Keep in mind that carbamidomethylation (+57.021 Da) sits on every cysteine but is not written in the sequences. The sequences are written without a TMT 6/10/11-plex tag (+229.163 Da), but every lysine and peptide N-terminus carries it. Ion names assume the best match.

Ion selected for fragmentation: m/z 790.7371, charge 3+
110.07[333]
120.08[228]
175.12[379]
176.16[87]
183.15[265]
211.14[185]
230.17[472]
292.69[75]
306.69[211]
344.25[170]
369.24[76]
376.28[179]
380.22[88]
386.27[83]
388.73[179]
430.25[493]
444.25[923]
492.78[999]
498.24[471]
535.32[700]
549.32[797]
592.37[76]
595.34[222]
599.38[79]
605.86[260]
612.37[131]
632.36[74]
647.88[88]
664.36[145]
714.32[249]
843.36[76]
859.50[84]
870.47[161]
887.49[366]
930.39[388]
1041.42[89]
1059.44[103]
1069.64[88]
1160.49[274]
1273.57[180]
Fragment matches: y1 175.12; y4 498.24; y6 714.32; y7 843.36; y8 930.39; y9 1059.44; y10 1160.49; y11 1273.57; b1 386.27; b3 612.37; b3²⁺ 306.69; b4²⁺ 380.22; b5 887.49; b5²⁺ 444.25; b6²⁺ 492.78; b7²⁺ 549.32; b8²⁺ 605.86; y9-H2O 1041.42; b3-NH3 595.34; b5-NH3 870.47; a5 859.50; internal PL-CO 183.15; internal PL 211.14; imm. H 110.07; imm. F 120.08; tag ion 230.17
Best match: RPEFQPLLTESESEHGER (prob. 0.99)
Mods: only the fixed ones; Calculated mass: 2369.1814 Da; Source protein: EPM2A-interacting protein 1 (Epm2aip1, Q8VEH5); Residues: 316-333; Measured neutral mass: 2369.189 Da; Residues whose order the peaks leave open: P2-E3, S13-E14, H15-E17

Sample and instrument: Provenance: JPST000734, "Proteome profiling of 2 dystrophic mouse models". This one is from Mus musculus. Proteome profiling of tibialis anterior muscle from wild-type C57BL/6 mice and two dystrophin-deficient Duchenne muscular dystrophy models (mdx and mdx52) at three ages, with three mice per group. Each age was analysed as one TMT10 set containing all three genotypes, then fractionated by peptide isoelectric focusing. Sample details: strain: C57BL/6 background; material: tibialis anterior muscle; health: mixed: healthy and Duchenne muscular dystrophy models; time: 80 weeks of age; multiplexed genotypes: wild type, mdx, mdx52 (3 mice each); fraction: IEF fraction 61. Digested with trypsin. Acquisition: HCD on Q Exactive.